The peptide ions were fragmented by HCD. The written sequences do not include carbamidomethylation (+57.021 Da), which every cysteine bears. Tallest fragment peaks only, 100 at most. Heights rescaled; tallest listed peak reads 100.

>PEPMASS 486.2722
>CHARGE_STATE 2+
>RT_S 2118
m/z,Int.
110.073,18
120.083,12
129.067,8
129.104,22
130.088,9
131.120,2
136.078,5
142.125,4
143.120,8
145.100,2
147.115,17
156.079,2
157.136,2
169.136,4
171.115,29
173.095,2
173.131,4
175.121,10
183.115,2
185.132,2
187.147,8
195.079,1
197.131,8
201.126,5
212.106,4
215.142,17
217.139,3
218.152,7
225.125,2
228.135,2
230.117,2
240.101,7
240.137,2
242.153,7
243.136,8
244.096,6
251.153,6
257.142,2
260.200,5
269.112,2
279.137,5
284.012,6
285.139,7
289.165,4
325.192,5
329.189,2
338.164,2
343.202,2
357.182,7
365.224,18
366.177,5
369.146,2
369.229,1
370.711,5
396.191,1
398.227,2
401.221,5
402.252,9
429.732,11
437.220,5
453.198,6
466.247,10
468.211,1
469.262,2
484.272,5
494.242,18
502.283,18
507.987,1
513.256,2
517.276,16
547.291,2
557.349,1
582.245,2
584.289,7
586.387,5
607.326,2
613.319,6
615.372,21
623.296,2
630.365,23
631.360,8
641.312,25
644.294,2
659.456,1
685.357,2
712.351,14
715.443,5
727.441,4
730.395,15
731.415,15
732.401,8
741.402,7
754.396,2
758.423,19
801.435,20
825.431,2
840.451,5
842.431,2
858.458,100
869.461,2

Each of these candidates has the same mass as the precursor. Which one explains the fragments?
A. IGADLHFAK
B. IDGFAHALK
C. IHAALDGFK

The peptide is IGADLHFAK (A).

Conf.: 0.99
Peak assignments: imm. H 110.073 | imm. F 120.083 | internal GA 129.067 | y1-H2O 129.104 | y1-NH3 130.088 | a2 143.120 | y1 147.115 | b2 171.115 | y2-NH3 201.126 | y2 218.152 | b3 242.153 | internal GAD 244.096 | internal LH 251.153 | internal HF-CO 257.142 | internal HF 285.139 | a4 329.189 | b4 357.182 | y3 365.224 | internal LHF 398.227 | y7++ 401.221 | y8++ 429.732 | internal ADLH 437.220 | internal LHFA 469.262 | y4-H2O 484.272 | y4 502.283 | b6 607.326 | y5 615.372 | y6 730.395 | b7 754.396 | y7 801.435 | b8 825.431 | y8-H2O 840.451 | y8 858.458